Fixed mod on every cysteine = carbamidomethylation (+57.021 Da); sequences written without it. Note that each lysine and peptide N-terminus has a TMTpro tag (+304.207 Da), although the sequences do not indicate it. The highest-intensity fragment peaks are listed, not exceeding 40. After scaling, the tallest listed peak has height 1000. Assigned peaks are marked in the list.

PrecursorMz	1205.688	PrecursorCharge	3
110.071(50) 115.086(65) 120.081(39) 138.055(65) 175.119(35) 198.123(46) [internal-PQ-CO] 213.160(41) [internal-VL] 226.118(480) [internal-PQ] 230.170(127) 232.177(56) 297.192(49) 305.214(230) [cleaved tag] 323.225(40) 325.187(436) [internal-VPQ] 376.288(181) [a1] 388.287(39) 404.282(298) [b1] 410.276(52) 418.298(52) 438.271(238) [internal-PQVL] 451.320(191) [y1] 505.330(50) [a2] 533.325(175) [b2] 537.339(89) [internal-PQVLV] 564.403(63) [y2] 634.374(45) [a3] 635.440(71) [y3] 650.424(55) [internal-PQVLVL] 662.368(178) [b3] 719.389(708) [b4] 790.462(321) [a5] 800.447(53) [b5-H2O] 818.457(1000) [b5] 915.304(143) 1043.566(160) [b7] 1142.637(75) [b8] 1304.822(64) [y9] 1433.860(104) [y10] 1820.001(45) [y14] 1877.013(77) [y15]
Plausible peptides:
  VEEGVPQVLVLISAGPSSDEIRDSVVALK: 99%
Molecular formula: C148[13C]14H274N36[15N]4O51; Share of listed intensity explained: 87%; Cleavages seen: 14 of 28; Source protein: Collagen alpha-3(VI) chain (Col6a3, E9PWQ3); Position in protein: 341-369; Order taken from the database: P6-Q7, L9-A14, P16-D19, I21-V26

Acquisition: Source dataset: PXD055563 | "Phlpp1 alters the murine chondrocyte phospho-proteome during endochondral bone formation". Sample organism: Mus musculus. The sample: material: chondrocytes; extract: total protein (unenriched); fraction: 08. Protein cleavage by trypsin. Instrument of acquisition: Orbitrap Fusion Lumos.